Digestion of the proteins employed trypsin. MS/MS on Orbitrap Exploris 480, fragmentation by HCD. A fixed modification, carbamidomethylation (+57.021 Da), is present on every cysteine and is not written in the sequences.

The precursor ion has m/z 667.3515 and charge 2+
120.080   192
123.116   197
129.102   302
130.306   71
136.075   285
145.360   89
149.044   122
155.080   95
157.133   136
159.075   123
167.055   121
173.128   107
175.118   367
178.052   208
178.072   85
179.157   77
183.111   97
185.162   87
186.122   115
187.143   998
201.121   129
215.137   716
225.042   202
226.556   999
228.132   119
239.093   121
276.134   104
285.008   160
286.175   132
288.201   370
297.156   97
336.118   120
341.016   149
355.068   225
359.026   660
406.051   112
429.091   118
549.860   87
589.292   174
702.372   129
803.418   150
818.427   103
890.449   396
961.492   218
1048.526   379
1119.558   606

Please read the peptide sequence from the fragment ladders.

The precursor has m/z 667.3515 and charge 2+, which gives a neutral mass of 1332.688 Da.

y ladder, starting at 19.018 for water plus a proton, read from the C-terminus:
y1 175.118: +156.100 = R
y2 288.201: +113.083 = L/I
y(n) 589.292: +301.091 = tentatively D + W, order unknown
y(n) 702.372: +113.080 = L/I
y(n) 803.418: +101.046 = T
y(n) 890.449: +87.031 = S
y(n) 961.492: +71.043 = A
y(n) 1048.526: +87.034 = S
y(n) 1119.558: +71.032 = A
Intact peptide (MH+) less the final y ion: 214.14 = tentatively L/I + T, order unknown

b ladder as read from the N-terminus, with a proton (1.007) as the base:
b2 215.137: +214.130 = tentatively L/I + T, order unknown
b3 286.175: +71.038 = A

The steps fix (214.130 Da)ASASTL(301.091 Da)LR, where a mass stands for residues that they leave open. Each L may be isoleucine.

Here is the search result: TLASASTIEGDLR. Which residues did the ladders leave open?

TL weighs 214.132, for the gap of 214.130.
EGD weighs 301.091, for the gap of 301.091.
Its calculated mass is 1332.689 Da, and the precursor gives 1332.688.

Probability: 0.99
Interpreted peaks: internal AS at 159.08 | y1 at 175.12 | a2 at 187.14 | b2 at 215.14 | b3 at 286.18 | y2 at 288.20 | y5 at 589.29 | y6 at 702.37 | y7 at 803.42 | y8 at 890.45 | y9 at 961.49 | y10 at 1048.53 | y11 at 1119.56